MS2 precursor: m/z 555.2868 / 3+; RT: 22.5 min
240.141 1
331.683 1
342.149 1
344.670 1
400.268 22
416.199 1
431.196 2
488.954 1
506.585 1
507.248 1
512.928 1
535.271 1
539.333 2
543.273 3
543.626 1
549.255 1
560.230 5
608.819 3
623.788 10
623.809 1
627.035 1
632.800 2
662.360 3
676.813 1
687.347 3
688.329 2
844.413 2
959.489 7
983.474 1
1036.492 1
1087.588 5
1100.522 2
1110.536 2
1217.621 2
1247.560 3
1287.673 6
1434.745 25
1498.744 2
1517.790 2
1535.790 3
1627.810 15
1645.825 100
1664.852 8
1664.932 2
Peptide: QTFAEKPAEFDPRK
Posterior probability: 99%
Alternative assignments: -
Elemental formula: C75H114N20O23
Precursor error: +1.2 ppm
Share of listed intensity explained: 40%
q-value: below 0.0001
Precursor neutral mass: 1662.839 Da
Stretches of unproven order: P7-E9, F10-D11, P12-K14
Interpreted peaks:
y3: 400.27
y5: 662.36
y5++: 331.68
y8: 959.49
y9: 1087.59
y10++: 608.82
y11: 1287.67
y12: 1434.75
y13: 1535.79
b11++: 632.80
y13-H2O: 1517.79
b4-NH3: 431.20
b5-NH3: 560.23
b6-H2O: 687.35
b6-NH3: 688.33
b6-NH3++: 344.67
b11-NH3: 1247.56
b11-H2O++: 623.79

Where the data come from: The digest was prepared with trypsin. The spectra were recorded on timsTOF Pro.